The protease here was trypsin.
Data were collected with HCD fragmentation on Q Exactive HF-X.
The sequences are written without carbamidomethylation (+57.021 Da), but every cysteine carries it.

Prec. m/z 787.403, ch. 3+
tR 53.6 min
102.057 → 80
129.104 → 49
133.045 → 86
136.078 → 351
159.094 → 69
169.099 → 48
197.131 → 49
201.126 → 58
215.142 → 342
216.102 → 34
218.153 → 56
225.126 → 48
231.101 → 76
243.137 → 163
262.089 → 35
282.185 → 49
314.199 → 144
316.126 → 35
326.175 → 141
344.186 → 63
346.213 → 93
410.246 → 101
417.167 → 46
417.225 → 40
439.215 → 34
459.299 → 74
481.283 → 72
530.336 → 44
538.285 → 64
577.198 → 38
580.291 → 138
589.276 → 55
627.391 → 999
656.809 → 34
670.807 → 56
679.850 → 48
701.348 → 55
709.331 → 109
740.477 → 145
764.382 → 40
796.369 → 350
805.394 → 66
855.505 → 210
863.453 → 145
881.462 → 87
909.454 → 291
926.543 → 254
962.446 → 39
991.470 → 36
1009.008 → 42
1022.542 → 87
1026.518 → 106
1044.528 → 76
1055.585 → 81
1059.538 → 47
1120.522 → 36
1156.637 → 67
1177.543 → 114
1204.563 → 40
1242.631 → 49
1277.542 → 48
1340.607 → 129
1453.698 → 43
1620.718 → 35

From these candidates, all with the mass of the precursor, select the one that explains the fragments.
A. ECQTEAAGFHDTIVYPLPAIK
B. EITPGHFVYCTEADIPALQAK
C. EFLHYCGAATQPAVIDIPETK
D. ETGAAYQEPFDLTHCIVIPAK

B = EITPGHFVYCTEADIPALQAK.

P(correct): 0.98
Annotation: {"102.057": "a1", "129.104": "y1-H2O", "133.045": "Imm-C(cam)", "136.078": "Imm-Y", "169.099": "PA internal", "201.126": "y2-NH3", "215.142": "a2", "218.153": "y2", "225.126": "b2-H2O", "231.101": "TE internal", "243.137": "b2", "262.089": "CT internal", "282.185": "IPA internal", "314.199": "y6++", "326.175": "b3-H2O", "344.186": "b3", "346.213": "y3", "410.246": "PALQ internal", "417.167": "TEAD internal", "439.215": "PGHF internal", "459.299": "y4", "481.283": "PALQA internal", "530.336": "y5", "538.285": "PGHFV internal", "627.391": "y6", "701.348": "PGHFVY internal", "740.477": "y7", "764.382": "b7-H2O", "855.505": "y8", "863.453": "b8-H2O", "881.462": "b8", "926.543": "y9", "1009.008": "y18++", "1026.518": "b9-H2O", "1044.528": "b9", "1055.585": "y10", "1059.538": "y19++", "1156.637": "y11", "1204.563": "b10", "1620.718": "b14"}